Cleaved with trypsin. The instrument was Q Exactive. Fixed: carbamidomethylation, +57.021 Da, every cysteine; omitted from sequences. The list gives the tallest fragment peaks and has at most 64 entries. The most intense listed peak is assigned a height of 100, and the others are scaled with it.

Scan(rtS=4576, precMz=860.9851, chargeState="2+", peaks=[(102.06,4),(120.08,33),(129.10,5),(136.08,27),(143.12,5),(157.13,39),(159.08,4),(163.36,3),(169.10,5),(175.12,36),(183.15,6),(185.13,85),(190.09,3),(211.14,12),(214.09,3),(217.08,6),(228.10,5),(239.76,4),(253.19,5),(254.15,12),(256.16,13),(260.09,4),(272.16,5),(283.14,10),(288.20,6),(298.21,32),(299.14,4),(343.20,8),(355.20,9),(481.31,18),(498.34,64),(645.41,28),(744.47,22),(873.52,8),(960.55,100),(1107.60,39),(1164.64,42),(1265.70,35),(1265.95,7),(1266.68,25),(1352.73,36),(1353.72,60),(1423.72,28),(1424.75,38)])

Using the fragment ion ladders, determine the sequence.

The uncharged mass of the precursor at m/z 860.9851 (2+) is 1719.956 Da.

y series, read from the C-terminus, beginning at water plus a proton (19.018):
y1 175.12: +156.10 = R
y2 288.20: +113.08 = L/I
y4 498.34: +210.14 = a gap, perhaps L/I + P
y5 645.41: +147.07 = F
y6 744.47: +99.06 = V
y7 873.52: +129.05 = E
y8 960.55: +87.03 = S
y9 1107.60: +147.05 = F
y10 1164.64: +57.04 = G
y11 1265.70: +101.06 = T
y12 1352.73: +87.03 = S
MH+ minus the last y ion: 368.23 = a stretch of undetermined residues

From a start of one proton (1.007), the b ions read from the N-terminal end:
b2 185.13: +184.12 = a gap, perhaps A + L/I
b3 298.21: +113.08 = L/I

From b 298.21, y 1352.73 and the neutral mass: 71.03 = A

Combined: <gap 184.12>LASTGFSEVF<gap 210.14>LR. These steps give only the mass of each gap. Each L may be isoleucine.

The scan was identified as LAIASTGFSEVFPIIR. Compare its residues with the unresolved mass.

LA accounts for the 184.12 gap (calc. 184.121).
PI accounts for the 210.14 gap (calc. 210.137).
The peptide's calculated mass is 1719.956 Da.

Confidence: 0.99
Peak labels:
102.06 → immonium E
120.08 → immonium F
157.13 → a2+
159.08 → int AS
175.12 → y1+
183.15 → int PI-CO
185.13 → b2+
211.14 → int PI
217.08 → int SE
254.15 → int IAS-H2O
256.16 → int AIA
272.16 → int IAS
288.20 → y2+
298.21 → b3+
343.20 → int AIAS
481.31 → y4-NH3+
498.34 → y4+
645.41 → y5+
744.47 → y6+
873.52 → y7+
960.55 → y8+
1107.60 → y9+
1164.64 → y10+
1265.70 → y11+
1352.73 → y12+